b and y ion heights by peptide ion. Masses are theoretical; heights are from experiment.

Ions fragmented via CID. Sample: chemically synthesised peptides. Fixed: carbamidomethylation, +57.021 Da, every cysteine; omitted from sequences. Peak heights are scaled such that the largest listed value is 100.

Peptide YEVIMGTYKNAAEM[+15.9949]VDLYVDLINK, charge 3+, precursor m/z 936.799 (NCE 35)
293.113 12 [b(2)]
374.240 11 [y(3)]
392.182 15 [b(3)]
432.745 2 [y(7)^2+]
487.324 14 [y(4)]
489.287 3 [y(8)^2+]
505.266 9 [b(4)]
543.270 5 [b(9)^2+]
546.800 2 [y(9)^2+]
596.335 4 [y(10)^2+]
600.292 4 [b(10)^2+]
602.351 30 [y(5)]
636.306 10 [b(5)]
669.852 5 [y(11)^2+]
671.329 10 [b(12)^2+]
693.328 10 [b(6)]
701.419 49 [y(6)]
734.374 7 [y(12)^2+]
735.850 9 [b(13)^2+]
769.892 7 [y(13)^2+]
794.375 11 [b(7)]
805.411 13 [y(14)^2+]
809.368 50 [b(14)^2+]
858.902 17 [b(15)^2+]
862.432 18 [y(15)^2+]
864.483 82 [y(7)]
916.416 61 [b(16)^2+]
926.480 11 [y(16)^2+]
957.439 9 [b(8)]
972.958 8 [b(17)^2+]
977.567 29 [y(8)]
1008.011 18 [y(17)^2+]
1054.489 31 [b(18)^2+]
1058.535 17 [y(18)^2+]
1085.534 5 [b(9)]
1087.046 75 [y(19)^2+]
1092.594 100 [y(9)]
1104.024 22 [b(19)^2+]
1152.566 71 [y(20)^2+]
1161.537 38 [b(20)^2+]
1191.662 31 [y(10)]
1199.577 7 [b(10)]
1209.108 43 [y(21)^2+]
1218.079 36 [b(21)^2+]
1258.642 19 [y(22)^2+]
1270.614 11 [b(11)]
1274.621 25 [b(22)^2+]
1323.164 6 [y(23)^2+]
1331.643 4 [b(23)^2+]
1338.697 14 [y(11)]
1341.651 18 [b(12)]
1467.740 4 [y(12)]
1470.693 9 [b(13)]
1538.777 2 [y(13)]
1617.729 2 [b(14)]
1716.797 2 [b(15)]

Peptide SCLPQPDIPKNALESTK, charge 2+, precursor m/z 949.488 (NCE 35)
335.193 4 [y(3)]
361.154 6 [b(3)]
458.207 3 [b(4)]
464.235 2 [y(4)]
550.819 2 [y(10)^2+]
577.319 2 [y(5)]
586.265 6 [b(5)]
648.356 6 [y(6)]
656.859 32 [y(12)^2+]
720.888 2 [y(13)^2+]
762.399 4 [y(7)]
769.415 100 [y(14)^2+]
782.395 1 [b(14)^2+]
798.345 7 [b(7)]
825.911 25 [b(15)^2+]
876.435 2 [b(16)^2+]
890.494 3 [y(8)]
905.972 2 [y(16)^2+]
911.429 19 [b(8)]
987.547 56 [y(9)]
1100.631 29 [y(10)]
1136.577 1 [b(10)]
1215.658 4 [y(11)]
1312.711 96 [y(12)]
1321.657 3 [b(12)]
1434.741 4 [b(13)]
1537.822 29 [y(14)]
1563.784 8 [b(14)]
1650.906 3 [y(15)]

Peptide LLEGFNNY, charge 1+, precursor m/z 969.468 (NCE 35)
296.124 3 [y(2)]
356.218 4 [b(3)]
410.167 15 [y(3)]
413.239 3 [b(4)]
557.235 10 [y(4)]
560.308 24 [b(5)]
614.257 22 [y(5)]
674.351 42 [b(6)]
743.299 100 [y(6)]
788.394 88 [b(7)]
856.384 7 [y(7)]

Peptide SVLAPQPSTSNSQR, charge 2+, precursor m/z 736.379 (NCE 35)
300.192 17 [b(3)]
371.229 23 [b(4)]
390.210 1 [y(3)]
504.252 1 [y(4)]
551.268 96 [y(10)^2+]
586.786 48 [y(11)^2+]
591.284 3 [y(5)]
596.340 16 [b(6)]
643.328 24 [y(12)^2+]
692.332 3 [y(6)]
693.393 1 [b(7)]
876.417 62 [y(8)]
881.473 2 [b(9)]
1004.476 4 [y(9)]
1082.548 1 [b(11)]
1101.528 100 [y(10)]
1172.565 10 [y(11)]
1297.638 1 [b(13)]

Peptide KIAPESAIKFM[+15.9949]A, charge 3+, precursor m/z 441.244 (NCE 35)
157.115 2 [b(3)^2+]
237.090 2 [y(2)]
256.630 6 [y(4)^2+]
270.163 8 [b(5)^2+]
313.223 41 [b(3)]
348.691 46 [y(6)^2+]
384.159 13 [y(3)]
392.207 57 [y(7)^2+]
405.740 63 [b(8)^2+]
410.276 10 [b(4)]
469.787 6 [b(9)^2+]
505.255 5 [y(9)^2+]
512.254 38 [y(4)]
539.319 27 [b(5)]
540.773 14 [y(10)^2+]
543.321 6 [b(10)^2+]
597.315 3 [y(11)^2+]
616.839 100 [b(11)^2+]
625.338 79 [y(5)]
626.351 43 [b(6)]
696.375 14 [y(6)]
697.388 30 [b(7)]
783.407 11 [y(7)]
810.472 3 [b(8)]

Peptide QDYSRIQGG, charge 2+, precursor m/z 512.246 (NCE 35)
244.093 33 [b(2)]
261.119 22 [y(3)]
374.203 22 [y(4)]
382.190 11 [b(6)^2+]
390.704 11 [y(7)^2+]
407.156 11 [b(3)]
446.220 100 [b(7)^2+]
474.730 11 [b(8)^2+]
494.188 11 [b(4)]
530.305 22 [y(5)]
617.337 33 [y(6)]
763.373 22 [b(6)]
780.400 44 [y(7)]

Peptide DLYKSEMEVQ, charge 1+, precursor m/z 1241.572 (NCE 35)
392.182 2 [b(3)]
520.277 3 [b(4)]
607.309 5 [b(5)]
722.303 2 [y(6)]
736.351 9 [b(6)]
850.398 12 [y(7)]
867.392 37 [b(7)]
996.434 27 [b(8)]
1013.461 9 [y(8)]
1095.503 100 [b(9)]
1126.545 11 [y(9)]

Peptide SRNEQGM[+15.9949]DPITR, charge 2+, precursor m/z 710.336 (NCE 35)
486.303 100 [y(4)]
487.226 18 [b(4)]
601.330 2 [y(5)]
615.284 2 [b(5)]
672.306 2 [b(6)]
805.387 2 [y(7)]
933.446 3 [y(8)]
934.368 72 [b(8)]

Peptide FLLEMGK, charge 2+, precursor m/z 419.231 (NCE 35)
261.160 33 [b(2)]
335.175 3 [y(3)]
374.244 4 [b(3)]
464.217 9 [y(4)]
503.286 2 [b(4)]
577.301 100 [y(5)]
690.385 5 [y(6)]
691.348 2 [b(6)]

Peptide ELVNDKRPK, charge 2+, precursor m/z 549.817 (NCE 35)
243.134 11 [b(2)]
244.166 13 [y(2)]
342.202 4 [b(3)]
379.219 11 [y(6)^2+]
400.267 24 [y(3)]
428.238 37 [b(7)^2+]
476.764 56 [b(8)^2+]
485.296 80 [y(8)^2+]
528.362 100 [y(4)]
571.272 19 [b(5)]
643.389 13 [y(5)]
699.367 6 [b(6)]
757.432 30 [y(6)]
855.468 20 [b(7)]
856.500 20 [y(7)]
952.521 4 [b(8)]
969.584 2 [y(8)]

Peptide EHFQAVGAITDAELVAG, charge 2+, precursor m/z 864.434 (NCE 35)
359.229 2 [y(4)]
542.236 1 [b(4)]
613.273 4 [b(5)]
620.801 1 [b(12)^2+]
685.323 21 [b(13)^2+]
712.341 15 [b(6)]
741.865 89 [b(14)^2+]
769.363 7 [b(7)]
775.383 7 [y(8)]
791.399 100 [b(15)^2+]
799.912 2 [y(16)^2+]
826.918 76 [b(16)^2+]
840.400 7 [b(8)]
888.467 2 [y(9)]
953.484 13 [b(9)]
1016.526 3 [y(11)]
1054.532 4 [b(10)]
1115.594 2 [y(12)]
1169.559 2 [b(11)]
1186.631 1 [y(13)]
1240.596 5 [b(12)]
1369.638 7 [b(13)]
1482.722 5 [b(14)]

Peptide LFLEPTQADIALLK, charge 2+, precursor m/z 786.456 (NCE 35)
260.197 1 [y(2)]
261.160 9 [b(2)]
373.281 1 [y(3)]
374.244 8 [b(3)]
444.318 2 [y(4)]
503.286 19 [b(4)]
535.316 25 [y(10)^2+]
557.402 2 [y(5)]
600.339 5 [b(5)]
656.380 12 [y(12)^2+]
672.429 3 [y(6)]
729.914 3 [y(13)^2+]
743.466 6 [y(7)]
829.445 2 [b(7)]
871.525 2 [y(8)]
972.572 3 [y(9)]
1015.509 1 [b(9)]
1069.625 100 [y(10)]
1128.594 2 [b(10)]
1198.668 19 [y(11)]
1199.631 8 [b(11)]
1311.752 9 [y(12)]
1312.715 5 [b(12)]
1425.799 2 [b(13)]